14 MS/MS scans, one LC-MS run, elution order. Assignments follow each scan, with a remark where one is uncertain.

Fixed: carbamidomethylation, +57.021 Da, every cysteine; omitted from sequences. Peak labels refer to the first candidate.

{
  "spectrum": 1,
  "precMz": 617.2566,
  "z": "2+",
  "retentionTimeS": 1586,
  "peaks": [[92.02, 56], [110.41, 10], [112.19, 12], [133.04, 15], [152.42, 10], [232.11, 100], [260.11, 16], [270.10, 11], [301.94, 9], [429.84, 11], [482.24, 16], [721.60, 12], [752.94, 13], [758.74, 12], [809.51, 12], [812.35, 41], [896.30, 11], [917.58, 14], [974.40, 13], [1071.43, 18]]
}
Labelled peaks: 812.35 is b7; 133.04 is a1
Assignment: CLQDSAHCDK, probability 0.30

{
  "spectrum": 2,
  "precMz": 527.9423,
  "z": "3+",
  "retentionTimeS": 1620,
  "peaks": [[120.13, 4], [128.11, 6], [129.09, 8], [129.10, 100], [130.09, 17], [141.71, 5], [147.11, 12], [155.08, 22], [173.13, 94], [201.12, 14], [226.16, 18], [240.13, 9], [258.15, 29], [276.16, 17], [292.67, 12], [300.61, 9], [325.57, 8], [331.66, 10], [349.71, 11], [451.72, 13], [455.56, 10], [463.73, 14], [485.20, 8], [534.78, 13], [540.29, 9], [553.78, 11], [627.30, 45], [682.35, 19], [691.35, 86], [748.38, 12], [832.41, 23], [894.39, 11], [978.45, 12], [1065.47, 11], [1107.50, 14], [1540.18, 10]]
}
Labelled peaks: 129.10 is y1-H2O; 173.13 is a2; 691.35 is y11^2; 627.30 is y10^2; 258.15 is b5^2; 682.35 is y11-H2O^2; 130.09 is y1-NH3; 276.16 is y2; 201.12 is b2; 147.11 is y1; 748.38 is y6
Assignment: TVKGEYRLETEEK, probability 0.90
Error: +0.3 ppm | Matched intensity: 61% | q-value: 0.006 | Stretches of unproven order: T1-V2, G4-E5, Y6-R7, L8-E11

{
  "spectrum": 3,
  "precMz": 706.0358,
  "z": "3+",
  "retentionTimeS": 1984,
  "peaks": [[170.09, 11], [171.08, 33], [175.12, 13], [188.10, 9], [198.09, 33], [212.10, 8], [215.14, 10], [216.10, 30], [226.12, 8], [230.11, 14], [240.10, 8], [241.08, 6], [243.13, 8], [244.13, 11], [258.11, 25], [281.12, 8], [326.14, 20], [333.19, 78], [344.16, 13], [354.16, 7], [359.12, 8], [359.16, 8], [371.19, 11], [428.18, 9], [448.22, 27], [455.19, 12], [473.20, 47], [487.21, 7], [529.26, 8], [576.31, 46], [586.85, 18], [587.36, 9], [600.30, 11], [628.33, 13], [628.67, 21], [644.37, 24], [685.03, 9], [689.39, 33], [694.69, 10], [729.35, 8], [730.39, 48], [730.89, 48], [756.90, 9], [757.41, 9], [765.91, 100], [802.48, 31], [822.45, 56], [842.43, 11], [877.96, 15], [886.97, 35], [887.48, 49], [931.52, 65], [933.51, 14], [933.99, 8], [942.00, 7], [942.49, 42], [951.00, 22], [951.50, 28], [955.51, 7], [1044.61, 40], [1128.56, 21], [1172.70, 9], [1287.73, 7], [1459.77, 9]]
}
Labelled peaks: none made
Assignment: unassigned

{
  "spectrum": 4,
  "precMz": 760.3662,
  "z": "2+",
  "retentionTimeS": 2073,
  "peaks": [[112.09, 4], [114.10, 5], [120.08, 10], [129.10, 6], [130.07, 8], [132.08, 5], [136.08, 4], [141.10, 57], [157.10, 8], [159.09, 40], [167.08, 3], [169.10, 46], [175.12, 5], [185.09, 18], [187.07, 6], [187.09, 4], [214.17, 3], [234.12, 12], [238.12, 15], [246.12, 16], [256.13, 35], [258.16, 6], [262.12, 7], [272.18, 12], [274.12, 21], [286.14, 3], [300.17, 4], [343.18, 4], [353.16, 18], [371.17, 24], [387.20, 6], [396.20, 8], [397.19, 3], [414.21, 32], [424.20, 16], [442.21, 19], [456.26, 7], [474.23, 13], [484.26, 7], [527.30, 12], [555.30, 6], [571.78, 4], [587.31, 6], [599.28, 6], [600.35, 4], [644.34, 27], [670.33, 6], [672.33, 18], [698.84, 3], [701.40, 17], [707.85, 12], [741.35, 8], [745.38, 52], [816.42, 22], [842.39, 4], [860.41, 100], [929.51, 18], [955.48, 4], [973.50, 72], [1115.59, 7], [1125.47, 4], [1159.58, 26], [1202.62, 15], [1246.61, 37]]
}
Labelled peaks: none made
Assignment: unassigned

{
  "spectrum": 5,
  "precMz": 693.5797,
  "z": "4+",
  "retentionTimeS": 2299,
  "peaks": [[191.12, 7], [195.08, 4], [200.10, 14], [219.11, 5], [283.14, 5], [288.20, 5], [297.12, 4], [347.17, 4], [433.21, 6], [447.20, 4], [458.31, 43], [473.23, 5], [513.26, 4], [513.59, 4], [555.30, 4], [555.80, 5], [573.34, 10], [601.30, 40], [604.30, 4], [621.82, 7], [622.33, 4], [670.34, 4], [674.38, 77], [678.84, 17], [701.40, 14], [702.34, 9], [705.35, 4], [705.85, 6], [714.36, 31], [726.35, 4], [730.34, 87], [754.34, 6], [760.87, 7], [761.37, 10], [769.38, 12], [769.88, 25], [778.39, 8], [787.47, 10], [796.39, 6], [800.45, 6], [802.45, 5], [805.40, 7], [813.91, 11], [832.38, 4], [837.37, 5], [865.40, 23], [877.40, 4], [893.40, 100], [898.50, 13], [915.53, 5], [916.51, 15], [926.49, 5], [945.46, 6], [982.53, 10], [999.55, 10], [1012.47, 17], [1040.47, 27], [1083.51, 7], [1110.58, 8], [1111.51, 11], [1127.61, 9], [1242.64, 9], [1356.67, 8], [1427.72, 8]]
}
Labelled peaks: none made
Assignment: unidentified

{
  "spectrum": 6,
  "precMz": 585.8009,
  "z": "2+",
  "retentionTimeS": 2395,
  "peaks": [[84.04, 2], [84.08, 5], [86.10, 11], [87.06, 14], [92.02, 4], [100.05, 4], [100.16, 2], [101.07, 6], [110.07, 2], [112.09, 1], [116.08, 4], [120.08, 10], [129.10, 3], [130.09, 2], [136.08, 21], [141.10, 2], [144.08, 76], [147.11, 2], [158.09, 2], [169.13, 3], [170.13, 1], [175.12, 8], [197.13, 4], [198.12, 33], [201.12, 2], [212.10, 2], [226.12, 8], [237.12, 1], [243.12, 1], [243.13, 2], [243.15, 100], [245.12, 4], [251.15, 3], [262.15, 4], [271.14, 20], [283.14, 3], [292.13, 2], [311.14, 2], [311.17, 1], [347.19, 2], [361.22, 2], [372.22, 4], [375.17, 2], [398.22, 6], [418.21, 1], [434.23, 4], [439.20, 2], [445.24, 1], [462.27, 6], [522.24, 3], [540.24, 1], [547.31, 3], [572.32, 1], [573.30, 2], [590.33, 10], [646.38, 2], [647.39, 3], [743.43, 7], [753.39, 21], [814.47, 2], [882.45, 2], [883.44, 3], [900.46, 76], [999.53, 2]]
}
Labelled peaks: none made
Assignment: unidentified
A peptide near this m/z would explain some peaks: IHFPLATYAPVISAEK/3 at m/z 586.33, with 147.11 is y1; 251.15 is b2; 347.19 is y3; 398.22 is b3; 434.23 is y4; 547.31 is y5; 646.38 is y6; 743.43 is y7; 814.47 is y8

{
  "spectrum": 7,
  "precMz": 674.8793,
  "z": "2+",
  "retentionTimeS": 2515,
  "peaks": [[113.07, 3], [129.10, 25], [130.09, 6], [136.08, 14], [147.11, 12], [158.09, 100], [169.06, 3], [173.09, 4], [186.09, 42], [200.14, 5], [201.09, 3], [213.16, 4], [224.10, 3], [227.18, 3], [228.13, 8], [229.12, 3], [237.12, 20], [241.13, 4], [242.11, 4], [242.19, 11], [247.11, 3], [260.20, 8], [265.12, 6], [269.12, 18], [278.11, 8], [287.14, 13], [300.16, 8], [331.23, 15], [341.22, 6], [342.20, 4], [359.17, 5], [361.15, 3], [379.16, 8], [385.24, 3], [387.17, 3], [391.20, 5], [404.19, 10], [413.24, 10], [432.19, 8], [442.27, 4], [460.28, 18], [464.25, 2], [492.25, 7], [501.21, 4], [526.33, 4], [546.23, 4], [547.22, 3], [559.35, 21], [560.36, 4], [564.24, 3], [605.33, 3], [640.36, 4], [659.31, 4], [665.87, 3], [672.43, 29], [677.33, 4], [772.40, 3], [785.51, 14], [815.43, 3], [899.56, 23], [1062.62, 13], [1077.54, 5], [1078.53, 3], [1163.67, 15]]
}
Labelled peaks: none made
Assignment: not identified

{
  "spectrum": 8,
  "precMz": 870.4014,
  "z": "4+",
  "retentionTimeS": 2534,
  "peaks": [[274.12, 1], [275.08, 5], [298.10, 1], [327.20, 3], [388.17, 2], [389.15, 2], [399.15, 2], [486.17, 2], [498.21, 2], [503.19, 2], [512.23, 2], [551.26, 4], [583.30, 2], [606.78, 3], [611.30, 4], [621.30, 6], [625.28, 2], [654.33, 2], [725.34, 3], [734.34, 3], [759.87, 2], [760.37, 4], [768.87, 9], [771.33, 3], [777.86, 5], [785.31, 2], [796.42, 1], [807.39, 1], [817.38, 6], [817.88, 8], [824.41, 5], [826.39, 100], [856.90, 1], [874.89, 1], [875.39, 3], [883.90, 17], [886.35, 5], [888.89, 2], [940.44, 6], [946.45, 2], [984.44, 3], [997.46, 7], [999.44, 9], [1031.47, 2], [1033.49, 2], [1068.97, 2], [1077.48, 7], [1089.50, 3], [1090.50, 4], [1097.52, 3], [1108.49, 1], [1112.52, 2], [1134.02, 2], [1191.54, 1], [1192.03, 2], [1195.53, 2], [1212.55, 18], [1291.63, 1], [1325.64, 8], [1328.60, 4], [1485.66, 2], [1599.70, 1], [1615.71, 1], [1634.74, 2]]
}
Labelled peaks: none made
Assignment: no reliable match

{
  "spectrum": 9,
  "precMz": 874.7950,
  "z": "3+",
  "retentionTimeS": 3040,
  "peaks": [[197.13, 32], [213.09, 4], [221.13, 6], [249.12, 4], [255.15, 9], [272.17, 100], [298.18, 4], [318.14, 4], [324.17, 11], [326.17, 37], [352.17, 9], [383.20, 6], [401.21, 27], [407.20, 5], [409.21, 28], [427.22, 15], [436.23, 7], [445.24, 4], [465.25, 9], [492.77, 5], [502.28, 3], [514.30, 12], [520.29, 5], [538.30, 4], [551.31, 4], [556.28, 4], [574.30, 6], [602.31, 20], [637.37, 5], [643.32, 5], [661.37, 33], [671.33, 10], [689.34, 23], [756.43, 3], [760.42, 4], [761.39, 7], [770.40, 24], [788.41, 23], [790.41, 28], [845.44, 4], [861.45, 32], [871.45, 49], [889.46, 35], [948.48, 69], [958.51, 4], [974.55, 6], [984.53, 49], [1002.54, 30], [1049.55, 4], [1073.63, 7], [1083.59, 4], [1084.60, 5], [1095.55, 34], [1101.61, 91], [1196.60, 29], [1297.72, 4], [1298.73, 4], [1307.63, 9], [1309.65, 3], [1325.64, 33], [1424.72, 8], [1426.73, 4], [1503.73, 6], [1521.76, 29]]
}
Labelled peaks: none made
Assignment: unidentified

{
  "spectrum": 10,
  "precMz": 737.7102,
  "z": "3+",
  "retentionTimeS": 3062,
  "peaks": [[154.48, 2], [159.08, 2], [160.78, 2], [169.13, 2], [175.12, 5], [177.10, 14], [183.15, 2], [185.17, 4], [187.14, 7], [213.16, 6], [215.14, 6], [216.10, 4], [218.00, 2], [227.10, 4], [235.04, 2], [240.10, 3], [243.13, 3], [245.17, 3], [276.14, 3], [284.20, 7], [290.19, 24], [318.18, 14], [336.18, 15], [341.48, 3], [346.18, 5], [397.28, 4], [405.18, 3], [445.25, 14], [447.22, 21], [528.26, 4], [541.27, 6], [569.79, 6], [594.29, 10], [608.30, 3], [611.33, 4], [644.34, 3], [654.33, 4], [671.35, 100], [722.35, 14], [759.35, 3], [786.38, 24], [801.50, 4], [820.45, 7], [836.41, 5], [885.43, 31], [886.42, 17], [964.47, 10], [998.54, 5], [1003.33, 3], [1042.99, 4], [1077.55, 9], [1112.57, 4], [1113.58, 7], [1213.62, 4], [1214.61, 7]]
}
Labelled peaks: none made
Assignment: no confident match

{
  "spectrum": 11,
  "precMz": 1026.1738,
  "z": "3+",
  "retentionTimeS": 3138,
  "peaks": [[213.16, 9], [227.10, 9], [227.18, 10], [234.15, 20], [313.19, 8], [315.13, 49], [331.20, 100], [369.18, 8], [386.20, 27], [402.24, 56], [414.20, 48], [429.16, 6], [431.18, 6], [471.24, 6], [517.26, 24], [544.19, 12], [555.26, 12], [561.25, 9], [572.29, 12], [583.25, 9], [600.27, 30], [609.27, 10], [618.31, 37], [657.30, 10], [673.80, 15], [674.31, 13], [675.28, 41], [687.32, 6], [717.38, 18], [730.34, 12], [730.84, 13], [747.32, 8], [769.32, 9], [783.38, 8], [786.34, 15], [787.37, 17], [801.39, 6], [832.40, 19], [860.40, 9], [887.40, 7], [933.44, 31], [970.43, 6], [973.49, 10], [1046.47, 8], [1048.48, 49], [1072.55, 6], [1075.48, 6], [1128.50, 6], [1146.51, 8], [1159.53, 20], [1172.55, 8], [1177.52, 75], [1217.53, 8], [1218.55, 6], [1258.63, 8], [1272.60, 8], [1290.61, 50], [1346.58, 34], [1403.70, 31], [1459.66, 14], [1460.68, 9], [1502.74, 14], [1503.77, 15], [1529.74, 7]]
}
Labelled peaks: none made
Assignment: unknown

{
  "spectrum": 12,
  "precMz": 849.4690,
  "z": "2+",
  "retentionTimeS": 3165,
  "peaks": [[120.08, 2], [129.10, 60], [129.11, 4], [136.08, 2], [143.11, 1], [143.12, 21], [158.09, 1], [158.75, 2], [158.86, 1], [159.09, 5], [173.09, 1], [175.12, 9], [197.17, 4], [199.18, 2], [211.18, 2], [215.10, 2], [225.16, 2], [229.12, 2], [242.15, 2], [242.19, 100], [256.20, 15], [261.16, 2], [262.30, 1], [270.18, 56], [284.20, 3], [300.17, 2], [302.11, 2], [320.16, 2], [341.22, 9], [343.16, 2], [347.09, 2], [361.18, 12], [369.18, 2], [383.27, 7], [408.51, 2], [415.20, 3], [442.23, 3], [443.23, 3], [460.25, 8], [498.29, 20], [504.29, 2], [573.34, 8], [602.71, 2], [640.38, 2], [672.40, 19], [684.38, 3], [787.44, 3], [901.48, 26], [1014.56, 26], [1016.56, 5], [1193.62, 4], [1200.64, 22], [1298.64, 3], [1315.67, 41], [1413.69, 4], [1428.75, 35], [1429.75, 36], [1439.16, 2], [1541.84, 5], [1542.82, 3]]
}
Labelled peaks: 242.19 is a3; 129.10 is a2; 270.18 is b3; 1315.67 is y12; 1429.75 is y13+i; 1428.75 is y13; 361.18 is y3; 175.12 is y1; 383.27 is b4; 1541.84 is y14; 129.11 is R immonium; 1298.64 is y12-NH3; 158.09 is y1-NH3
Assignment: GVLLEEKLRGGANEGR, probability 0.70

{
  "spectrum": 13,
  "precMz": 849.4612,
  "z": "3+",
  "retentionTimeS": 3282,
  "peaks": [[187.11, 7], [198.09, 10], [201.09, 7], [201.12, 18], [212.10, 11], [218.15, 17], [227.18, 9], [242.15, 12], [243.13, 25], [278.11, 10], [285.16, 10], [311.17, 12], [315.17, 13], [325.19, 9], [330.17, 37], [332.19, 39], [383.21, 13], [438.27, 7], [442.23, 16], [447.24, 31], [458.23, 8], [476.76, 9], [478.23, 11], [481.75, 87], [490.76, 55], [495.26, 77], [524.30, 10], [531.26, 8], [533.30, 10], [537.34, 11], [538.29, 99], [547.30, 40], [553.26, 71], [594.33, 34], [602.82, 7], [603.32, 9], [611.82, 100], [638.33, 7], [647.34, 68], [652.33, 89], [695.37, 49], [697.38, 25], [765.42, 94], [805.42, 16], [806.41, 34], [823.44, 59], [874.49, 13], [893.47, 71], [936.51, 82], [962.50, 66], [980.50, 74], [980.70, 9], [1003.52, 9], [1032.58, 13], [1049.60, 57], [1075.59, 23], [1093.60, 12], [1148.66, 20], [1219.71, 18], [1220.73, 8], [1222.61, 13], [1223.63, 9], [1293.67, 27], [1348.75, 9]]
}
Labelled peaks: none made
Assignment: unidentified

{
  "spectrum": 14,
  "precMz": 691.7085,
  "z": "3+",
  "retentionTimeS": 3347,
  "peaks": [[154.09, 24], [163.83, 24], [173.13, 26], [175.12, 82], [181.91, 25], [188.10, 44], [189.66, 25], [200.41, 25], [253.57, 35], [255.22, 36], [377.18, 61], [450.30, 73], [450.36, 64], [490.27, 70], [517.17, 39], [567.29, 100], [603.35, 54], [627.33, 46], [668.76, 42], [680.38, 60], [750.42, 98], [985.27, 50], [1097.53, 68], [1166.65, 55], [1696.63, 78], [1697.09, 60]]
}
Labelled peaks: 750.42 is y6; 175.12 is y1; 490.27 is y4; 1097.53 is b10; 377.18 is y3; 603.35 is y5
Assignment: FAEVEHVVDAILFLLSDR, probability 0.90
Error: +4.5 ppm | Matched intensity: 32% | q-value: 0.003 | Stretches of unproven order: F1-A10, S16-D17

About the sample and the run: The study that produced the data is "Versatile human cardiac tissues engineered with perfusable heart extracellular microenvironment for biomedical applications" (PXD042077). The specimen is from Sus scrofa domesticus. Porcine hearts decellularized and processed to ECM hydrogel; bottom-up proteomics digestion; LC-MS/MS on Q Exactive HF. Experimental condition: material: decellularized heart extracellular matrix hydrogel. Digestion was done with trypsin. Which instrument and fragmentation? Q Exactive HF and HCD.